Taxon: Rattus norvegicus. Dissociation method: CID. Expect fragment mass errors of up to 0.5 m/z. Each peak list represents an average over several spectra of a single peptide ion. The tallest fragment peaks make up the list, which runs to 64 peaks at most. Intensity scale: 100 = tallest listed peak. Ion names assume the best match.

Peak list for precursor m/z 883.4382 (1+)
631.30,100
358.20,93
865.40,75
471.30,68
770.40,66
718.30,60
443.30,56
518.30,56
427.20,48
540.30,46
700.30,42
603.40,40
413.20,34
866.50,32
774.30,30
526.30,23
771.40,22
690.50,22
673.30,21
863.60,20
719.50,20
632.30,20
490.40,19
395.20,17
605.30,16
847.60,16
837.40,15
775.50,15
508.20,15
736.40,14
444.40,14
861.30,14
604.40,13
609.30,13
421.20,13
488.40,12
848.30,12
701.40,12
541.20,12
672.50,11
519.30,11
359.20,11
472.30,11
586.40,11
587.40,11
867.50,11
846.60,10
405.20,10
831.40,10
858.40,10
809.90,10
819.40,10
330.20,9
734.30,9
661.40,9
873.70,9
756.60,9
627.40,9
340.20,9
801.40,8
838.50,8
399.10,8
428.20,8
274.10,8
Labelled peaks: 413.20 y3 +C[Carbamidomethyl]SF, 526.30 y4 +I, 673.30 y5 +F, 770.40 y6 +P, 358.20 b3 +LPF, 471.30 b4 +I, 631.30 b5 +C[Carbamidomethyl], 718.30 b6 +S, 508.20 y4-18, 700.30 b6-18, 330.20 a3, 443.30 a4, 603.40 a5, 865.40 prec-18, 359.20 b3 M+1, 472.30 b4 M+1, 632.30 b5 M+1, 701.40 b6-18 M+1, 771.40 y6 M+1
Best match: LPFIC[Carbamidomethyl]SF, probability 99%
Modifications: carbamidomethylation on C5
Elemental formula: C43H62N8O10S
Calculated monoisotopic mass: 882.4310 Da
Share of listed intensity explained: 53%
Bond coverage: 6 of 6
Order taken from the database: none